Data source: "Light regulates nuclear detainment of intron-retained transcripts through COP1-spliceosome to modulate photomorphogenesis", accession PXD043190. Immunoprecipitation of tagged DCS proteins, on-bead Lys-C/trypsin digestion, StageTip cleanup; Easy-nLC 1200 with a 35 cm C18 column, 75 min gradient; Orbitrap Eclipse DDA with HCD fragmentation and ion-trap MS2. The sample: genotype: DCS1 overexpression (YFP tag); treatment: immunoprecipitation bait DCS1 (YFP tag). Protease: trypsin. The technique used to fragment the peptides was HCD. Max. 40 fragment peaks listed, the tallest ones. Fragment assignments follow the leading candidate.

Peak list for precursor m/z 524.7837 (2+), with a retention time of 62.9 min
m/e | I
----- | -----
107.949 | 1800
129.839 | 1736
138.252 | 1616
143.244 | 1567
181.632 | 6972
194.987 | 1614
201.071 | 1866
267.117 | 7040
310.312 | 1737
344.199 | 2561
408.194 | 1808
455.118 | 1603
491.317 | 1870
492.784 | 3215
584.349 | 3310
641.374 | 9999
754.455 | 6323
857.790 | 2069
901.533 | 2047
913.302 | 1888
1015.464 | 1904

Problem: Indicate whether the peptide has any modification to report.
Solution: Yes, the following: oxidation on M1.

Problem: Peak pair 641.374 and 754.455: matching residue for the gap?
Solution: Observed difference: 113.081. Matching residue: leucine or isoleucine (L/I). Residue mass: 113.084.

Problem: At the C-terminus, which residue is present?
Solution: Arginine, i.e. R.

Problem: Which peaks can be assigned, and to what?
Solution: a2 at 267.117 | b3-CH4SO at 344.199 | b3 at 408.194 | prec-CH4SO^2 at 492.784 | y5 at 584.349 | y6 at 641.374 | y7 at 754.455 | y8 at 901.533

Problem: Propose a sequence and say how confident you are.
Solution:
* M[Oxidation]FLGPVNVR	confident

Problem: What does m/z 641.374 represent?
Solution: The peak at m/z 641.374 is assigned to y6, which represents the last 6 residues (GPVNVR), charge 1+.

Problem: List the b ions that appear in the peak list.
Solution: b3.